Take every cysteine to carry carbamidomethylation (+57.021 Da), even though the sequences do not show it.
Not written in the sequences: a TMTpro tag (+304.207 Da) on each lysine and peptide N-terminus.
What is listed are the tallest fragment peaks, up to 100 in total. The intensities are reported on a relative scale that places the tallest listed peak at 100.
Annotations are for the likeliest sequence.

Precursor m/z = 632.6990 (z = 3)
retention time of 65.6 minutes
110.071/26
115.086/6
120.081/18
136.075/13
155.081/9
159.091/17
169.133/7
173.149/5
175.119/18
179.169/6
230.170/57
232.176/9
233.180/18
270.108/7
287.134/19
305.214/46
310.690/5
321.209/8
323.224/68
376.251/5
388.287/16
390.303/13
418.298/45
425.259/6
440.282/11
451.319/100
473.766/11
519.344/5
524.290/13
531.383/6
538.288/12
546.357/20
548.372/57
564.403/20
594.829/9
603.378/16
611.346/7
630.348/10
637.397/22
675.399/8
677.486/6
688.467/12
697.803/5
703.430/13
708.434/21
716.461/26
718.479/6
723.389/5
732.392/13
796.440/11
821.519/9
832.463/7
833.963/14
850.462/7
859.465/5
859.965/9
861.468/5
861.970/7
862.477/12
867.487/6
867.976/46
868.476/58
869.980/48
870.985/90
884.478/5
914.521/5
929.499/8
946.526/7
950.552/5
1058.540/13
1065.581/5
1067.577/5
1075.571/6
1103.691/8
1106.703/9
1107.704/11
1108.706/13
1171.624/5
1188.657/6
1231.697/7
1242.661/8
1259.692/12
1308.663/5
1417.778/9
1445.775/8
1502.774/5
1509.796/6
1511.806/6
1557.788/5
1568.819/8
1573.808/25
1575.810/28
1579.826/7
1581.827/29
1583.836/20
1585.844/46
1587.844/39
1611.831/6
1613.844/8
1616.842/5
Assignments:
451.319 y1 +K
637.397 y2 +W
708.434 y3 +A
821.519 y4 +L
950.552 y5 +E
1065.581 y6 +D
611.346 y7++ +R
418.298 b1 +I
546.357 b2 +Q
675.399 b3 +E
946.526 b5 +RD
473.766 b5++
1075.571 b6 +E
538.288 b6++
1188.657 b7 +L
594.829 b7++
1259.692 b8 +A
630.348 b8++
1445.775 b9 +W
723.389 b9++
310.690 y2-NH3++
524.290 y6-H2O++
929.499 b5-NH3
1058.540 b6-NH3
1171.624 b7-NH3
1242.661 b8-NH3
390.303 a1
1231.697 a8
1417.778 a9
159.091 Imm-W
305.214 whole tag
Proposed peptides:
* IQERDELAWK | almost certain
Modifications: only the fixed ones | Chemical formula: C73[13C]14H140N18[15N]4O24 | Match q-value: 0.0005 | Protein match: Alpha-2-macroglobulin receptor-associated protein (LRPAP1, P30533) | Protein positions: 85-94 | Order taken from the database: none

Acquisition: The sample analysed here came from Homo sapiens. enzyme=trypsin. Setup: Orbitrap Exploris 480, HCD.